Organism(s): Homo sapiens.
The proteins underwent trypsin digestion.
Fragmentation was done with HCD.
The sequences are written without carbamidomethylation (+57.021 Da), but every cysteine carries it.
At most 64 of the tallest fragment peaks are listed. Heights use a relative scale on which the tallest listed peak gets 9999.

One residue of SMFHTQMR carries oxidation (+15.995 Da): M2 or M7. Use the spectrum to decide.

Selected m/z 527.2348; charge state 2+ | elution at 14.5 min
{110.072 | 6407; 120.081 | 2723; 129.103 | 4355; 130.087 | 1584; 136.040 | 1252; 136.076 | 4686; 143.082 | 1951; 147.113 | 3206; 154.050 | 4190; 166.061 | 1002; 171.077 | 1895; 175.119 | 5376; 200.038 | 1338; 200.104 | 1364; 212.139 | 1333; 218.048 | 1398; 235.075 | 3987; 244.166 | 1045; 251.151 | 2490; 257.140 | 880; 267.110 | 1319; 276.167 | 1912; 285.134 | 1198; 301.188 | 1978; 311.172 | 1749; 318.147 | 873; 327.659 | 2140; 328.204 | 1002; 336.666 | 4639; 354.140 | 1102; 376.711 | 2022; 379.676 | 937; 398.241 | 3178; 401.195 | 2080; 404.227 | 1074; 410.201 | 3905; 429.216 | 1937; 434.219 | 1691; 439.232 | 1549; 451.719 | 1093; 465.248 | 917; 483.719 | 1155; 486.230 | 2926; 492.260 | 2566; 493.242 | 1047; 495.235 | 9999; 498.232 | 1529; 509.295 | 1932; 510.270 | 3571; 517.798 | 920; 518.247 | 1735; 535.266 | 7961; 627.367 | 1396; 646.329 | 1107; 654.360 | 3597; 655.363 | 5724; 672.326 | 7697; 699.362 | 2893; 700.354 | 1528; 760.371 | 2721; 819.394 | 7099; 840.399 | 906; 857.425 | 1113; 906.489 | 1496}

The modification is placed on M2, which gives SM[Oxidation]FHTQMR. Compatible with y4 at 535.266, y5 at 672.326 and y6 at 819.394: M2. Not compatible: M7.

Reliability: very strong
Peaks accounted for: {"110.072": "Imm-H", "120.081": "Imm-F", "171.077": "b2-64", "175.119": "y1", "235.075": "b2", "318.147": "b3-64", "327.659": "y5-18^2", "336.666": "y5^2", "401.195": "y6-18^2", "410.201": "y6^2", "434.219": "y3", "451.719": "y7-64^2", "483.719": "y7^2", "495.235": "parent-64^2", "535.266": "y4", "672.326": "y5", "819.394": "y6"}